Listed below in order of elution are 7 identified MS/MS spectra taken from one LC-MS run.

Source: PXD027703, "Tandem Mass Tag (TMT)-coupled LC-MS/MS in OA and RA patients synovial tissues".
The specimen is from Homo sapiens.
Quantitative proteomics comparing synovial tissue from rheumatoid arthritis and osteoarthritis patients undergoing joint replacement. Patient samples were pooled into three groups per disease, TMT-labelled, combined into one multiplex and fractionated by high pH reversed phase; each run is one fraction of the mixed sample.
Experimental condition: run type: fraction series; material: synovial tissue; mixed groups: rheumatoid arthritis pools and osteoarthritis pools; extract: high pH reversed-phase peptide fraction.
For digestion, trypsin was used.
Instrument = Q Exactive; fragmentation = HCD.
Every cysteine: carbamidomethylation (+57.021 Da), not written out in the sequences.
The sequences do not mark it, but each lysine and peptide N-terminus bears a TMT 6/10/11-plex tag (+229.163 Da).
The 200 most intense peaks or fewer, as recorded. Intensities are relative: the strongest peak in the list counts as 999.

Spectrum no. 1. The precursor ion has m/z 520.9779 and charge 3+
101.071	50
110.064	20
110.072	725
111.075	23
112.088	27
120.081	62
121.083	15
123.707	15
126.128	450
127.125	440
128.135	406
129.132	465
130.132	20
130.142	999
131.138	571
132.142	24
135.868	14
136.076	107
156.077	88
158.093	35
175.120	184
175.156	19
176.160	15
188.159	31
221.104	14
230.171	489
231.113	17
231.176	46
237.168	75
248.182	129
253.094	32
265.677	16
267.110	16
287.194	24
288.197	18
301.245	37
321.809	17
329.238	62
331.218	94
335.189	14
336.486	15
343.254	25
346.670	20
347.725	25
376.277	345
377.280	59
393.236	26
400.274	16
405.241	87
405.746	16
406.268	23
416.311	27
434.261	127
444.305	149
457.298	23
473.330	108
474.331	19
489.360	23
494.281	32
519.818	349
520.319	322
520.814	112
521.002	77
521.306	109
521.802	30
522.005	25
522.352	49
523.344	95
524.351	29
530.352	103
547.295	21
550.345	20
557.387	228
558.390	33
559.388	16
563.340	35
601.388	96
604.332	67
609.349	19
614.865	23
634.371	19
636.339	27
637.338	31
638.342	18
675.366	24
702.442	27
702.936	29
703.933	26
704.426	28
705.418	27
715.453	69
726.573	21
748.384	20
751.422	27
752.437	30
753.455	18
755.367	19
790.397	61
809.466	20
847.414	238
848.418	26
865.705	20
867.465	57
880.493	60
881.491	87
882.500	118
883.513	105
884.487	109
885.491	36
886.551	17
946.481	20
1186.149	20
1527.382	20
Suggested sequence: TIIHDTQFK (prob. 99%)
Calculated monoisotopic mass: 1559.9077 Da
Error: +2.7 ppm
Taxon: Homo sapiens
Order not fixed by the main ion series: T6-Q7
Matched peaks: 101.07 (Imm-Q) | 110.07 (Imm-H) | 111.08 (Imm-H isotope) | 120.08 (Imm-F) | 121.08 (Imm-F isotope) | 126.13 (reporter ion) | 127.13 (reporter ion) | 128.14 (reporter ion) | 129.13 (reporter ion) | 130.13 (reporter ion) | 130.14 (reporter ion) | 131.14 (reporter ion) | 132.14 (reporter ion isotope) | 230.17 (tag ion) | 231.18 (tag ion isotope) | 331.22 (b1) | 347.73 (b4^2+) | 376.28 (y1) | 377.28 (y1 isotope) | 405.24 (b5^2+) | 405.75 (b5^2+ isotope) | 416.31 (a2) | 444.31 (b2) | 523.34 (y2) | 524.35 (y2 isotope) | 557.39 (b3) | 558.39 (b3 isotope) | 634.37 (y3-17) | 752.44 (y4) | 809.47 (b5) | 867.47 (y5)

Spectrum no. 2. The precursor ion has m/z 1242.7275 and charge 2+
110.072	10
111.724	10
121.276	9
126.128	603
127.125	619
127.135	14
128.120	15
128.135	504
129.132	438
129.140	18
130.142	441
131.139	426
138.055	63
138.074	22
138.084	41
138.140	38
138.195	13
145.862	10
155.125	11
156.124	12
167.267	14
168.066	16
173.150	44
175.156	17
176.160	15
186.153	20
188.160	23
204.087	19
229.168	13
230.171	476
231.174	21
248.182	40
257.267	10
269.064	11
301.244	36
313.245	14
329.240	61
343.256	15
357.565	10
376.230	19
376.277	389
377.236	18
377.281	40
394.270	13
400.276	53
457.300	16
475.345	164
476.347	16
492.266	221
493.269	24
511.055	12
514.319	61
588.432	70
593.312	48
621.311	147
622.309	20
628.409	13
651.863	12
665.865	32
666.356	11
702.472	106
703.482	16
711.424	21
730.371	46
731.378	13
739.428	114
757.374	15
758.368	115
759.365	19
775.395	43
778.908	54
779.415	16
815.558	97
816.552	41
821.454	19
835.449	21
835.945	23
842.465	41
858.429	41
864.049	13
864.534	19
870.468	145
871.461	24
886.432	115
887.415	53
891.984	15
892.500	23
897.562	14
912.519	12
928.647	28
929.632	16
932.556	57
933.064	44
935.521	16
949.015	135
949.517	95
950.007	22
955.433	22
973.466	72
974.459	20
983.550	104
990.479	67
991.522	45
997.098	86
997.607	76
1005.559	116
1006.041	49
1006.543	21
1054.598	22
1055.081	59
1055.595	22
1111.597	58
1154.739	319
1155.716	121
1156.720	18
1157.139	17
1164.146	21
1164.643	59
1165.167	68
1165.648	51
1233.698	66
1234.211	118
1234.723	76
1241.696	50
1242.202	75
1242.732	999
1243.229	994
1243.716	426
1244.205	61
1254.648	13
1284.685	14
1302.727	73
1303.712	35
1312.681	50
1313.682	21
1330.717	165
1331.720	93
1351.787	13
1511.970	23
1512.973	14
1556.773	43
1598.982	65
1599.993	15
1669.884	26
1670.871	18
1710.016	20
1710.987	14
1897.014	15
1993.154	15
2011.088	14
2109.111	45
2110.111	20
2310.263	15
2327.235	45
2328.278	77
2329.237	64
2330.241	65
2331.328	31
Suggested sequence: FDEHQSKPEILNLVK (prob. 99%)
Calculated monoisotopic mass: 2483.4356 Da
Error: +1.9 ppm
Taxon: Homo sapiens
Order not fixed by the main ion series: P8-E9
Matched peaks: 110.07 (Imm-H) | 126.13 (reporter ion) | 127.13 (reporter ion) | 127.14 (reporter ion) | 128.14 (reporter ion) | 129.13 (reporter ion) | 129.14 (reporter ion) | 130.14 (reporter ion) | 131.14 (reporter ion) | 230.17 (tag ion) | 231.17 (tag ion isotope) | 376.28 (y1) | 377.28 (y1 isotope) | 475.35 (y2) | 476.35 (y2 isotope) | 492.27 (b2) | 493.27 (b2 isotope) | 588.43 (y3) | 593.31 (a3) | 621.31 (b3) | 665.87 (b7^2+) | 702.47 (y4) | 730.37 (a4) | 731.38 (a4 isotope) | 758.37 (b4) | 759.37 (b4 isotope) | 778.91 (b9^2+) | 779.42 (b9^2+ isotope) | 815.56 (y5) | 835.45 (b10^2+) | 835.95 (b10^2+ isotope) | 858.43 (a5) | 864.05 (y11^2+) | 886.43 (b5) | 891.98 (b11^2+) | 928.65 (y6) | 949.02 (b12^2+) | 949.52 (b12^2+ isotope) | 955.43 (b6-18) | 973.47 (b6) | 997.10 (y13^2+) | 997.61 (y13^2+ isotope) | 1005.56 (b13^2+) | 1054.60 (y14^2+) | 1055.08 (b14^2+) | 1154.74 (y8) | 1233.70 (precursor-18^2+) | 1234.21 (precursor-17^2+) | 1234.72 (precursor-17^2+ isotope) | 1242.73 (precursor^2+) | 1243.23 (precursor^2+ isotope) | 1302.73 (a7) | 1312.68 (b7-18) | 1313.68 (b7-18 isotope) | 1330.72 (b7) | 1331.72 (b7 isotope) | 1511.97 (y9) | 1512.97 (y9 isotope) | 1669.88 (b10) | 1897.01 (b12) | 1993.15 (y13)

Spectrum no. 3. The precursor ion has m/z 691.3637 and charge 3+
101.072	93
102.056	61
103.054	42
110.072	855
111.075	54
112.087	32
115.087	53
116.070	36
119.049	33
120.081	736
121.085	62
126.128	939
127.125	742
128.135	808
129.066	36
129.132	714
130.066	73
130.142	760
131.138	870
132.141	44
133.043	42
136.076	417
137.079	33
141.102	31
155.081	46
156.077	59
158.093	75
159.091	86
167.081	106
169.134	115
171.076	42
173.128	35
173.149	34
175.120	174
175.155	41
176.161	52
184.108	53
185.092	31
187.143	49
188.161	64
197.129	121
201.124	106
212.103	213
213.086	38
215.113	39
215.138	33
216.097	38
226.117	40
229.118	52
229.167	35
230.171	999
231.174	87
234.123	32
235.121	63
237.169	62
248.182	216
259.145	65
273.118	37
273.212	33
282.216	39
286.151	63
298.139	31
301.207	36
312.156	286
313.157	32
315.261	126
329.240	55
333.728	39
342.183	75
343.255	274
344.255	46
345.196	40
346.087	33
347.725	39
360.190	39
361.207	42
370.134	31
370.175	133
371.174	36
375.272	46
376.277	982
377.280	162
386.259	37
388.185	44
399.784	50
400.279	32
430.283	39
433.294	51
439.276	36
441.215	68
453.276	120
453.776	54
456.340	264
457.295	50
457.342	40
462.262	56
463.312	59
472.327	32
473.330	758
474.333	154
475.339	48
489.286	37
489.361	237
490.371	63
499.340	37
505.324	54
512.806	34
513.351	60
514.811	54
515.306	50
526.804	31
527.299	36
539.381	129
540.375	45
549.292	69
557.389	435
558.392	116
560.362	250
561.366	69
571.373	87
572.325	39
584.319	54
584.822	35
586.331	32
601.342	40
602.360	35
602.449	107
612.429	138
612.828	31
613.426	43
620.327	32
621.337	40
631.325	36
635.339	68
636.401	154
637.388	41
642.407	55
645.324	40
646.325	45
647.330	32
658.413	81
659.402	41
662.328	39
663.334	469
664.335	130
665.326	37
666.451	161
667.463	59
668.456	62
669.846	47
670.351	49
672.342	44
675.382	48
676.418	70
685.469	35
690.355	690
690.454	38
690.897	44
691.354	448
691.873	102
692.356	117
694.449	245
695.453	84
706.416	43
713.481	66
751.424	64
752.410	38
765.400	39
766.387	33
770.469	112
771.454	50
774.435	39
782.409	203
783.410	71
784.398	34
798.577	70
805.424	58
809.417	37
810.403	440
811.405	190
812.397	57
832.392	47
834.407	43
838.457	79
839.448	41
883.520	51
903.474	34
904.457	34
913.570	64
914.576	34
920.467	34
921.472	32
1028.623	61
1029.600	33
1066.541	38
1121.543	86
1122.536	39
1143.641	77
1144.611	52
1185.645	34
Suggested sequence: MTSNFPVDLSDYPK (prob. 99%)
Calculated monoisotopic mass: 2071.0702 Da
Error: -0.4 ppm
Taxon: Homo sapiens
Order not fixed by the main ion series: P6-D8
Matched peaks: 120.08 (Imm-F) | 121.09 (Imm-F isotope) | 126.13 (reporter ion) | 127.13 (reporter ion) | 128.14 (reporter ion) | 129.13 (reporter ion) | 130.14 (reporter ion) | 131.14 (reporter ion) | 132.14 (reporter ion isotope) | 136.08 (Imm-Y) | 137.08 (Imm-Y isotope) | 230.17 (tag ion) | 231.17 (tag ion isotope) | 237.17 (y2^2+) | 312.16 (internal-PVD) | 313.16 (internal-PVD isotope) | 361.21 (b1) | 376.28 (y1) | 377.28 (y1 isotope) | 462.26 (b2) | 473.33 (y2) | 474.33 (y2 isotope) | 475.34 (y2 2nd isotope) | 549.29 (b3) | 635.34 (a4) | 636.40 (y3) | 645.32 (b4-18) | 663.33 (b4) | 664.34 (b4 isotope) | 751.42 (y4) | 782.41 (a5) | 783.41 (a5 isotope) | 810.40 (b5) | 811.41 (b5 isotope) | 838.46 (y5) | 1121.54 (b8)

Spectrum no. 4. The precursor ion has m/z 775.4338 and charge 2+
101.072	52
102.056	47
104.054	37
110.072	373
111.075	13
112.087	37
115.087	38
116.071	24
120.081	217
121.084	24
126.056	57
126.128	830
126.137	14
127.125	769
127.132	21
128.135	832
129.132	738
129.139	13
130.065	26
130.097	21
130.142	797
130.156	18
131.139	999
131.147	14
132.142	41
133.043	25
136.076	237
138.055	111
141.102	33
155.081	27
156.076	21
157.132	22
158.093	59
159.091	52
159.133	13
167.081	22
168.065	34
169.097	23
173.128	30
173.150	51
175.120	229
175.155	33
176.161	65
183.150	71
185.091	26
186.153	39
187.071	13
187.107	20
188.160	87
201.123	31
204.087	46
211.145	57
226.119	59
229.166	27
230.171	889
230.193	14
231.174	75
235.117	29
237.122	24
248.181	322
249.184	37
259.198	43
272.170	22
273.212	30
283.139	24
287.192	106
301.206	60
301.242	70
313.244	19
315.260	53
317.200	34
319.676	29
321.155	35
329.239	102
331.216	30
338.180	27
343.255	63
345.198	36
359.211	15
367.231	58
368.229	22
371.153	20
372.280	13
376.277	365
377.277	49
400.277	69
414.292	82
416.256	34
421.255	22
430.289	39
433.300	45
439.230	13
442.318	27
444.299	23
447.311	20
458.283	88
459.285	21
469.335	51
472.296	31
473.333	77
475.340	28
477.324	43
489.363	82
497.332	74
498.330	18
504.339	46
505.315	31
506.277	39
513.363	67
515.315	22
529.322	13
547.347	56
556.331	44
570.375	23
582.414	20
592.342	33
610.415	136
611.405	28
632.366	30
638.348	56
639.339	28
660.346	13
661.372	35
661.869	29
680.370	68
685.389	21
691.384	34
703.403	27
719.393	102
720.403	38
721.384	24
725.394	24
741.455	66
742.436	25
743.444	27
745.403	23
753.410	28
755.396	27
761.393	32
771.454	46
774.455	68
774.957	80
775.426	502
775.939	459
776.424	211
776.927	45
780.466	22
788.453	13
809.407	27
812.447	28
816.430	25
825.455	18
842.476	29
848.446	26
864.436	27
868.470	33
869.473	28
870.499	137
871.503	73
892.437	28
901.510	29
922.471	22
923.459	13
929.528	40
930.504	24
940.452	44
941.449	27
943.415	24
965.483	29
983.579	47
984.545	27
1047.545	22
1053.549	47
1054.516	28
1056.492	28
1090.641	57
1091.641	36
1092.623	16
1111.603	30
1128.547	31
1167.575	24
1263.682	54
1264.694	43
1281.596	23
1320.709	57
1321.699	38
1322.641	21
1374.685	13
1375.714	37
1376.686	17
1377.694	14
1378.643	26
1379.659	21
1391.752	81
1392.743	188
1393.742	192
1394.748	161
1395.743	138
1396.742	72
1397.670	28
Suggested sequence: GPILMELQTYR (prob. 99%)
Calculated monoisotopic mass: 1548.8537 Da
Error: -0.4 ppm
Order not fixed by the main ion series: P2-I3
Matched peaks: 101.07 (Imm-Q) | 102.06 (Imm-E) | 104.05 (Imm-M) | 112.09 (Imm-R-17) | 126.13 (reporter ion) | 127.13 (reporter ion) | 127.13 (reporter ion) | 128.14 (reporter ion) | 129.13 (reporter ion) | 129.14 (reporter ion) | 130.14 (reporter ion) | 131.14 (reporter ion) | 131.15 (reporter ion) | 132.14 (reporter ion isotope) | 136.08 (Imm-Y) | 158.09 (y1-17) | 175.12 (y1) | 230.17 (tag ion) | 231.17 (tag ion isotope) | 259.20 (a1) | 287.19 (b1) | 321.16 (y2-17) | 338.18 (y2) | 439.23 (y3) | 469.34 (a3) | 497.33 (b3) | 610.42 (b4) | 680.37 (y5) | 741.46 (b5) | 870.50 (b6) | 871.50 (b6 isotope) | 940.45 (y7) | 941.45 (y7 isotope) | 983.58 (b7) | 1053.55 (y8) | 1263.68 (y10) | 1264.69 (y10 isotope)

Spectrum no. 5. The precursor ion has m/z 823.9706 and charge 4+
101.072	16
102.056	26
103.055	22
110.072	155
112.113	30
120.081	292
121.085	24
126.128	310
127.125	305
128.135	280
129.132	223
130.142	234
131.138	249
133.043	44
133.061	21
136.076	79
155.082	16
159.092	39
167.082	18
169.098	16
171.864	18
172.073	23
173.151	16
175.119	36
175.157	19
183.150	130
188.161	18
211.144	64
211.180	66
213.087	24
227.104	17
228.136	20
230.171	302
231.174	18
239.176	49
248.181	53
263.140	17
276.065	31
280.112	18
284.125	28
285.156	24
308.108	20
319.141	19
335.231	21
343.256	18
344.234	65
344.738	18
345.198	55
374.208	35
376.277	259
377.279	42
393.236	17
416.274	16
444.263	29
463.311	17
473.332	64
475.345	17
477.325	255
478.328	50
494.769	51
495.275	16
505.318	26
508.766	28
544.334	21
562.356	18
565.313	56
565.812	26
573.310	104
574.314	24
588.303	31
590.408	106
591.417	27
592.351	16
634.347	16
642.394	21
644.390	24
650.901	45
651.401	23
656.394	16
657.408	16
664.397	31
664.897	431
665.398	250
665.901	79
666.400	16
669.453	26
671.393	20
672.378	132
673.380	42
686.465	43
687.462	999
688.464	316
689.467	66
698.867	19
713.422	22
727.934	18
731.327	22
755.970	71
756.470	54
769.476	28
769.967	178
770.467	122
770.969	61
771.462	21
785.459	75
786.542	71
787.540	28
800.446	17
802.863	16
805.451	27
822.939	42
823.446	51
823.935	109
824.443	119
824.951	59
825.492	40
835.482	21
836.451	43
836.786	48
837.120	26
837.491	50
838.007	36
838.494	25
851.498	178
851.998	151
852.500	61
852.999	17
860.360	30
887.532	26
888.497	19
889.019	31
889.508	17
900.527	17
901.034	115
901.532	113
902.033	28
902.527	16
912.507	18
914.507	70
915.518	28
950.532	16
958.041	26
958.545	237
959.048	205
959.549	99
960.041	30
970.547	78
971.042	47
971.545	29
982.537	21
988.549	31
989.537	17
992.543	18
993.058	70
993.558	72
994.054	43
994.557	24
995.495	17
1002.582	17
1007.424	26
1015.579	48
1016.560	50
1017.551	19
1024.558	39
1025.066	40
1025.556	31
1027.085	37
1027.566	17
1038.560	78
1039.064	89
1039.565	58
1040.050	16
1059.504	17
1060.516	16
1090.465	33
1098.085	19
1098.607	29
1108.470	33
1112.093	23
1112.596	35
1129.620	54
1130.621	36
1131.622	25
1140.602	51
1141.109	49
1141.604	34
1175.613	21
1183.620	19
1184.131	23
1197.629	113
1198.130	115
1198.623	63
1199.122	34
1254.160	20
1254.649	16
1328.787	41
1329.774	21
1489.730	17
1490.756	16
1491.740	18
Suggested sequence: DVEVLEGKPIYVDCFGNLVPLTK (prob. 99%)
Calculated monoisotopic mass: 3291.8397 Da
Error: +4.1 ppm
Taxon: Homo sapiens
Order not fixed by the main ion series: G7-K8
Matched peaks: 102.06 (Imm-E) | 120.08 (Imm-F) | 121.09 (Imm-F isotope) | 126.13 (reporter ion) | 127.13 (reporter ion) | 128.14 (reporter ion) | 129.13 (reporter ion) | 130.14 (reporter ion) | 131.14 (reporter ion) | 133.04 (Imm-C(cam)) | 136.08 (Imm-Y) | 172.07 (internal-GN) | 183.15 (internal-PI-28) | 211.14 (internal-PI) | 228.14 (internal-NL) | 230.17 (tag ion) | 231.17 (tag ion isotope) | 263.14 (internal-YV) | 276.07 (internal-DC) | 280.11 (internal-CF-28) | 285.16 (internal-GNL) | 308.11 (internal-CF) | 319.14 (internal-FGN) | 335.23 (y4-18^2+) | 344.23 (y4^2+) | 344.74 (y4^2+ isotope) | 345.20 (b1) | 374.21 (internal-PIY) | 376.28 (y1) | 377.28 (y1 isotope) | 416.27 (a2) | 444.26 (b2) | 477.33 (y2) | 478.33 (y2 isotope) | 544.33 (internal-EGK) | 573.31 (b3) | 574.31 (b3 isotope) | 588.30 (internal-PIYVD) | 590.41 (y3) | 664.90 (b8^2+) | 665.40 (b8^2+ isotope) | 665.90 (b8^2+ 2nd isotope) | 666.40 (b8^2+ 3rd isotope) | 669.45 (y4-18) | 672.38 (b4) | 673.38 (b4 isotope) | 687.46 (y4) | 688.46 (y4 isotope) | 689.47 (y4 2nd isotope) | 713.42 (b9^2+) | 769.97 (b10^2+) | 770.47 (b10^2+ isotope) | 770.97 (b10^2+ 2nd isotope) | 785.46 (b5) | 851.50 (b11^2+) | 852.00 (b11^2+ isotope) | 852.50 (b11^2+ 2nd isotope) | 853.00 (b11^2+ 3rd isotope) | 901.03 (b12^2+) | 901.53 (b12^2+ isotope) | 902.03 (b12^2+ 2nd isotope) | 902.53 (b12^2+ 3rd isotope) | 914.51 (b6) | 915.52 (b6 isotope) | 950.53 (y21^3+) | 958.55 (b13^2+) | 959.05 (b13^2+ isotope) | 959.55 (b13^2+ 2nd isotope) | 1038.56 (b14^2+) | 1039.06 (b14^2+ isotope) | 1039.57 (b14^2+ 2nd isotope) | 1112.09 (b15^2+) | 1112.60 (b15^2+ isotope) | 1140.60 (b16^2+) | 1141.11 (b16^2+ isotope) | 1141.60 (b16^2+ 2nd isotope) | 1197.63 (b17^2+) | 1198.13 (b17^2+ isotope) | 1198.62 (b17^2+ 2nd isotope) | 1199.12 (b17^2+ 3rd isotope) | 1254.16 (b18^2+) | 1328.79 (b8)

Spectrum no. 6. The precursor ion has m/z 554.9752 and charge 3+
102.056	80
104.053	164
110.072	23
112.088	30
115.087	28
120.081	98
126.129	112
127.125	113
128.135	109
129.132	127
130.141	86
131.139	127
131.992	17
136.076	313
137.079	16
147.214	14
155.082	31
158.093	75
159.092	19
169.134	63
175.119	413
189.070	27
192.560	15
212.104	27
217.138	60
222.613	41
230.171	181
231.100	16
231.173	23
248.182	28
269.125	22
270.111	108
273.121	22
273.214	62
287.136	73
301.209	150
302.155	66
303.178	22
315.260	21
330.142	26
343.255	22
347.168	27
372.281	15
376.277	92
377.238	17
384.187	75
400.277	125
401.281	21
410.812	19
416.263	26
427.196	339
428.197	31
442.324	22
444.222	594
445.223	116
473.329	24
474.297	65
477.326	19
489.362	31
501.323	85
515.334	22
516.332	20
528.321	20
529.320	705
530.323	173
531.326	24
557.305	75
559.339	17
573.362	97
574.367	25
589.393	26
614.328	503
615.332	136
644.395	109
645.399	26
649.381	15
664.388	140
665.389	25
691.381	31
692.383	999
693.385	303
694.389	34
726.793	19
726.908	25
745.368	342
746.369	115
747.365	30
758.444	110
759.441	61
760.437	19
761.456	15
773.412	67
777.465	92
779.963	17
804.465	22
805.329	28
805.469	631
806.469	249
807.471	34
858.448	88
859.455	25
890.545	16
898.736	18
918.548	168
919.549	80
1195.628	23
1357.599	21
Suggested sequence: AVEYLLMGIPGDR (prob. 99%)
Calculated monoisotopic mass: 1661.9014 Da
Error: +1.4 ppm
Taxon: Homo sapiens
Order not fixed by the main ion series: G11-D12
Matched peaks: 102.06 (Imm-E) | 104.05 (Imm-M) | 112.09 (Imm-R-17) | 126.13 (reporter ion) | 127.13 (reporter ion) | 128.14 (reporter ion) | 129.13 (reporter ion) | 130.14 (reporter ion) | 131.14 (reporter ion) | 136.08 (Imm-Y) | 137.08 (Imm-Y isotope) | 155.08 (internal-PG) | 158.09 (y1-17) | 175.12 (y1) | 189.07 (internal-MG) | 222.61 (y4^2+) | 230.17 (tag ion) | 231.17 (tag ion isotope) | 270.11 (internal-PGD) | 273.12 (y2-17) | 273.21 (a1) | 301.21 (b1) | 302.16 (internal-LMG) | 330.14 (y3-17) | 347.17 (y3) | 372.28 (a2) | 400.28 (b2) | 401.28 (b2 isotope) | 427.20 (y4-17) | 428.20 (y4-17 isotope) | 444.22 (y4) | 445.22 (y4 isotope) | 501.32 (a3) | 529.32 (b3) | 530.32 (b3 isotope) | 531.33 (b3 2nd isotope) | 557.31 (y5) | 614.33 (y6) | 615.33 (y6 isotope) | 664.39 (a4) | 665.39 (a4 isotope) | 692.38 (b4) | 693.39 (b4 isotope) | 694.39 (b4 2nd isotope) | 745.37 (y7) | 746.37 (y7 isotope) | 805.47 (b5) | 806.47 (b5 isotope) | 807.47 (b5 2nd isotope) | 858.45 (y8) | 859.46 (y8 isotope) | 918.55 (b6) | 919.55 (b6 isotope)

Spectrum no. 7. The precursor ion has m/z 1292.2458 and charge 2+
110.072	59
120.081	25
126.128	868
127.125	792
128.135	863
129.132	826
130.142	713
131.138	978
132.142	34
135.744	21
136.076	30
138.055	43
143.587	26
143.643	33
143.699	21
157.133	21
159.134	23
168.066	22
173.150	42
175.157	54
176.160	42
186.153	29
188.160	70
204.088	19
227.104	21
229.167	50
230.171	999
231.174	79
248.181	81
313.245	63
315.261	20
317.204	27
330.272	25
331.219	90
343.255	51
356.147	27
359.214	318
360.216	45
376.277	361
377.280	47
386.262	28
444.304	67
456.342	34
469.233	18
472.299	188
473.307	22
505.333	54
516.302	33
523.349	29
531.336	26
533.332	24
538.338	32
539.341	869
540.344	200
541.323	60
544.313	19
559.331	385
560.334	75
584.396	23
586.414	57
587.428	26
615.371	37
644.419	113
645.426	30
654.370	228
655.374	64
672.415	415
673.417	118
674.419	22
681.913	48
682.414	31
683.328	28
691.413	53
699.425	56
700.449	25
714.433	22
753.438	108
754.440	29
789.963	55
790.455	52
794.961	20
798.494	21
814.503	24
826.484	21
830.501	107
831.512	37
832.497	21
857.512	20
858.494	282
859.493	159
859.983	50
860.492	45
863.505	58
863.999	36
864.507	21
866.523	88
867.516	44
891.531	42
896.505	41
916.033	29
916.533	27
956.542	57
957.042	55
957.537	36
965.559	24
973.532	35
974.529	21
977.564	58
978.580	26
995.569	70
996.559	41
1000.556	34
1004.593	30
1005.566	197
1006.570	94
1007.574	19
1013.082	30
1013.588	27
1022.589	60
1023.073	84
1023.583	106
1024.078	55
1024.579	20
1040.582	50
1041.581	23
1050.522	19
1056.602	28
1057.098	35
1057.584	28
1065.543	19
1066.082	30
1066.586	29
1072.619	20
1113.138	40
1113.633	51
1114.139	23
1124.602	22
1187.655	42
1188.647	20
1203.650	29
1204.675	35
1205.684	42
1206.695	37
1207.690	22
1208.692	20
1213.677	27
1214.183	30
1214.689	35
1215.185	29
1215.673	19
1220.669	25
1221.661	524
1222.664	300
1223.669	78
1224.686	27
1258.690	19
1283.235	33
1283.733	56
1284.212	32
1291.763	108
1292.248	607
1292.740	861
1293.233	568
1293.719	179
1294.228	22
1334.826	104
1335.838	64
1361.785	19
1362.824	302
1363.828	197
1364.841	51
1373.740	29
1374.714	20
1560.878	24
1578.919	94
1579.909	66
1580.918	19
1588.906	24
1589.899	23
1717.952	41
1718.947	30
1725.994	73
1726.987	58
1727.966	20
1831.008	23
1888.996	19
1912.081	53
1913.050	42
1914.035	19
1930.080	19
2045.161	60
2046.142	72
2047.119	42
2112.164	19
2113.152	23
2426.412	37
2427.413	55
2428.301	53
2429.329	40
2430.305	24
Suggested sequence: EISLWFKPEELVDYK (prob. 99%)
Calculated monoisotopic mass: 2582.4605 Da
Error: +6.4 ppm
Taxon: Homo sapiens
Order not fixed by the main ion series: none
Matched peaks: 120.08 (Imm-F) | 126.13 (reporter ion) | 127.13 (reporter ion) | 128.14 (reporter ion) | 129.13 (reporter ion) | 130.14 (reporter ion) | 131.14 (reporter ion) | 132.14 (reporter ion isotope) | 136.08 (Imm-Y) | 227.10 (internal-PE) | 230.17 (tag ion) | 231.17 (tag ion isotope) | 331.22 (a1) | 356.15 (internal-PEE) | 359.21 (b1) | 360.22 (b1 isotope) | 376.28 (y1) | 377.28 (y1 isotope) | 444.30 (a2) | 469.23 (internal-PEEL) | 472.30 (b2) | 505.33 (internal-FK) | 531.34 (a3) | 539.34 (y2) | 540.34 (y2 isotope) | 541.32 (b3-18) | 559.33 (b3) | 560.33 (b3 isotope) | 644.42 (a4) | 645.43 (a4 isotope) | 654.37 (y3) | 655.37 (y3 isotope) | 672.42 (b4) | 673.42 (b4 isotope) | 674.42 (b4 2nd isotope) | 681.91 (b7^2+) | 682.41 (b7^2+ isotope) | 683.33 (internal-PEELVD) | 691.41 (internal-WFK) | 753.44 (y4) | 754.44 (y4 isotope) | 789.96 (y9^2+) | 794.96 (b9^2+) | 830.50 (a5) | 858.49 (b5) | 859.49 (b5 isotope) | 860.49 (b5 2nd isotope) | 863.51 (y10^2+) | 864.00 (y10^2+ isotope) | 864.51 (y10^2+ 2nd isotope) | 866.52 (y5) | 916.03 (b11^2+) | 916.53 (b11^2+ isotope) | 956.54 (y11^2+) | 957.04 (y11^2+ isotope) | 957.54 (y11^2+ 2nd isotope) | 965.56 (b12^2+) | 977.56 (y6-18) | 995.57 (y6) | 1005.57 (b6) | 1006.57 (b6 isotope) | 1007.57 (b6 2nd isotope) | 1013.08 (y12^2+) | 1013.59 (y12^2+ isotope) | 1023.07 (b13^2+) | 1023.58 (b13^2+ isotope) | 1024.08 (b13^2+ 2nd isotope) | 1024.58 (b13^2+ 3rd isotope) | 1056.60 (y13^2+) | 1057.10 (y13^2+ isotope) | 1113.14 (y14^2+) | 1113.63 (y14^2+ isotope) | 1114.14 (y14^2+ 2nd isotope) | 1124.60 (y7) | 1203.65 (y8-18) | 1221.66 (y8) | 1222.66 (y8 isotope) | 1223.67 (y8 2nd isotope) | 1283.24 (precursor-18^2+) | 1283.73 (precursor-18^2+ isotope) | 1292.25 (precursor^2+) | 1292.74 (precursor^2+ isotope) | 1293.23 (precursor^2+ 2nd isotope) | 1334.83 (a7) | 1335.84 (a7 isotope) | 1362.82 (b7) | 1363.83 (b7 isotope) | 1364.84 (b7 2nd isotope) | 1578.92 (y9) | 1579.91 (y9 isotope) | 1580.92 (y9 2nd isotope) | 1588.91 (b9) | 1589.90 (b9 isotope) | 1717.95 (b10) | 1718.95 (b10 isotope) | 1725.99 (y10) | 1726.99 (y10 isotope) | 1912.08 (y11) | 2045.16 (b13) | 2112.16 (y13) | 2113.15 (y13 isotope)